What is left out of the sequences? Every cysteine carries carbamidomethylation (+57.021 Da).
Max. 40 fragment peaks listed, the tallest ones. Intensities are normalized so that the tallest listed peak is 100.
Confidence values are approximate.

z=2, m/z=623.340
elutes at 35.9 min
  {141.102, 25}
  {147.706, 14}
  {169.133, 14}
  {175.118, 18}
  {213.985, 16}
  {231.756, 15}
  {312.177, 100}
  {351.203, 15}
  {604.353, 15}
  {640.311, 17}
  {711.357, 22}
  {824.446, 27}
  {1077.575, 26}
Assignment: APGPVLAAAADHR (0.99)
Chemical formula: C54H88N18O16 | Matched intensity: 77% | Cleavages seen: 6 of 12 | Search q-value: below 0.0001
Assignments: 312.177: y2 | 824.446: y8 | 1077.575: y11 | 141.102: a2 | 711.357: y7 | 175.118: y1 | 640.311: y6 | 351.203: internal-PGPV

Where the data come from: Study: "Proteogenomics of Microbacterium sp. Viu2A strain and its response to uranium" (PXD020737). The sample under study is from Microbacterium sp. Recorded for this sample: strain: Viu2A. The proteins were cleaved with trypsin. Measured on Q Exactive HF.